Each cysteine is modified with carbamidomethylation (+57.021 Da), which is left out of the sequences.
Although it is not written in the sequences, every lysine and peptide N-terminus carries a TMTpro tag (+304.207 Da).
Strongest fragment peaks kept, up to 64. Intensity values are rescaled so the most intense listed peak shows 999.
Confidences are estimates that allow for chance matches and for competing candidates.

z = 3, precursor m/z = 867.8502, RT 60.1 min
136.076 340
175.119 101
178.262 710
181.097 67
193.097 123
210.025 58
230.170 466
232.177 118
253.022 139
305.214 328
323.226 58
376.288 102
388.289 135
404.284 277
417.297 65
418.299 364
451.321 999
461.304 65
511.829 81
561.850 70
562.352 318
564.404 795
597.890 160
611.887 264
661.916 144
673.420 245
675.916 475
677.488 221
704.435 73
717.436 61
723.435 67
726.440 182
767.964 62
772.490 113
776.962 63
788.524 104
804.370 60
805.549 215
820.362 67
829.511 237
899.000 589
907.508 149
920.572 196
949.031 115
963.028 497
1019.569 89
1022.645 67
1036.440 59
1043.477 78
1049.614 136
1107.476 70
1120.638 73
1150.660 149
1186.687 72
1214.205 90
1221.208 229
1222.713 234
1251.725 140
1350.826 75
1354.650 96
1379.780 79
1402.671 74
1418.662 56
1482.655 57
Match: VGKETVQTTEDQILK [almost certain, 99%]
Chemical formula: C96[13C]21H200N22[15N]6O36; Theoretical neutral mass: 2600.5207 Da; Error: +3.1 ppm; Bond coverage: 13 of 14; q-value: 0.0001; Precursor neutral mass: 2600.529 Da
Peak annotations: [(305.214, "cleaved tag"), (376.288, "a1"), (404.284, "b1"), (451.321, "y1"), (461.304, "b2"), (511.829, "b4++"), (562.352, "b5++"), (564.404, "y2"), (611.887, "b6++"), (675.916, "b7++"), (677.488, "y3"), (717.436, "b8-H2O++"), (726.440, "b8++"), (767.964, "b9-H2O++"), (776.962, "b9++"), (788.524, "y4-NH3"), (805.549, "y4"), (899.000, "b11++"), (920.572, "y5"), (963.028, "b12++"), (1019.569, "b13++"), (1022.645, "b4"), (1049.614, "y6"), (1150.660, "y7"), (1350.826, "b7"), (1379.780, "y9")]
Likely interfering peptide: IPSAVGYQPTLATDM[+15.9949]GTM[+15.9949]QER [z=3] - y1 175.119, b4 673.420, b5 772.490, b6 829.511, b8 1120.638, y13 1482.655

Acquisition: Sample from Mus musculus. The sample: material: heart. Peptides were produced with trypsin as the protease. Precursors were fragmented using HCD; instrument: Orbitrap Fusion Lumos.